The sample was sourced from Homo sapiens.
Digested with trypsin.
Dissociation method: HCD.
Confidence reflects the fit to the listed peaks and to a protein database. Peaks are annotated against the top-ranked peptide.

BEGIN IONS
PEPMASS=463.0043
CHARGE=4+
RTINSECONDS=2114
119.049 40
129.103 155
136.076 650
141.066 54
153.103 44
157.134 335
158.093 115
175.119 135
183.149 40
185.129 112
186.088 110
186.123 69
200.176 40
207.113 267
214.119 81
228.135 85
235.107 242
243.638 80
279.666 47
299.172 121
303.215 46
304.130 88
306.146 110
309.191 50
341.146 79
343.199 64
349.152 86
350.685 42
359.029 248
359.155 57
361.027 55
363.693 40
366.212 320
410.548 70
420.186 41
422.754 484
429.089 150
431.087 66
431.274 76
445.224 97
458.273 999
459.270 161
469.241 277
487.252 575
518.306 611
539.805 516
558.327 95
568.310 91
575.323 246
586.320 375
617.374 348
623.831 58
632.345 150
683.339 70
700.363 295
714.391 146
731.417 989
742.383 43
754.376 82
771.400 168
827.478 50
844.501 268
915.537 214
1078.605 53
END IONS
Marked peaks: y1 (175.119), y2 (303.215), y3 (431.274), y4 (518.306), y5 (617.374), y5 2+ (309.191), y6 (731.417), y6 2+ (366.212), y7 (844.501), y7 2+ (422.754), y8 (915.537), y8 2+ (458.273), y9 (1078.605), y9 2+ (539.805), y10 2+ (575.323), y11 2+ (632.345), b3 (343.199), b5 (487.252), b6 (586.320), b7 (700.363), b7 2+ (350.685), b8 (771.400), y1-NH3 (158.093), y6-NH3 (714.391), y7-NH3 (827.478), y11-NH3 2+ (623.831), b5-H2O (469.241), b6-H2O (568.310), b7-NH3 (683.339), b8-NH3 (754.376), a2 (200.176), a6 (558.327), int(AI-CO) (157.134), int(AI) (185.129), int(NA) (186.088), int(VN-CO) (186.123), int(AY-CO) (207.113), int(VN) (214.119), int(IN) (228.135), int(AY) (235.107), int(AIN) (299.172), int(AYA) (306.146), int(NAY) (349.152), int(VDGS) (359.155), int(NAYA) (420.186), imm. Y (136.076)
Peptide matches:
#1 KVDGSVNAYAINVSQKR | high, 99%
PTMs: none | Calculated monoisotopic mass: 1847.9854 Da | Backbone bonds with an ion: 13 of 16 | Protein match: U4/U6.U5 small nuclear ribonucleoprotein 27 kDa protein (SNRNP27, Q8WVK2) | Residues: 119-135 | Protein's organism: Homo sapiens | Order not fixed by the main ion series: K1-D3, G4-S5